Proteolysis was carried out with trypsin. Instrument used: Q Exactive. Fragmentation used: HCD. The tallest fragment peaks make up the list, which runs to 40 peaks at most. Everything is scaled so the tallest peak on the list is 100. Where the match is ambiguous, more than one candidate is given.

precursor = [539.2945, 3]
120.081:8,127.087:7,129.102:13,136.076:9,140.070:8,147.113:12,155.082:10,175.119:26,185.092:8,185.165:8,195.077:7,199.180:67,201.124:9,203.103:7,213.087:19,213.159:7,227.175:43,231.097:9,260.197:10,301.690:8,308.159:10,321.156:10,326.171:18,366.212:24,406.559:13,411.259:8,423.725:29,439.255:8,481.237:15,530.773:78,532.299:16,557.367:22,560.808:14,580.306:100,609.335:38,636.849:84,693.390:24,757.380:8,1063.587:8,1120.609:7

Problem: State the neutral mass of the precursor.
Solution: 1614.862 Da, obtained as 3 × (m/z − 1.00728).

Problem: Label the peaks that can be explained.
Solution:
- y1, 175.119
- y5 2+, 301.690
- y6 2+, 366.212
- y7 2+, 423.725
- y8 2+, 481.237
- y9 2+, 530.773
- y10 2+, 580.306
- y11 2+, 636.849
- y12 2+, 693.390
- b2, 231.097
- b2-H2O, 213.087
- b3-H2O, 326.171
- b4-H2O, 439.255
- a2, 203.103
- internal-LV-CO, 185.165
- internal-IL-CO, 199.180
- internal-SI, 201.124
- internal-LV, 213.159
- internal-IL, 227.175

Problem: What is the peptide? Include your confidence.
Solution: ETILVVDDEASIRR (very high, 99%)

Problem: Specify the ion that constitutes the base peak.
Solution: mz=580.306; ion=y10 2+; description=the last 10 residues (VVDDEASIRR), charge 2+

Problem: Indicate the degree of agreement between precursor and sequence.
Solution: That is an error of +2.5 ppm, since the calculated m/z is 539.2932.

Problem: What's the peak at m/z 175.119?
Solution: The peak at m/z 175.119 is assigned to y1, which represents the last residue (R), charge 1+.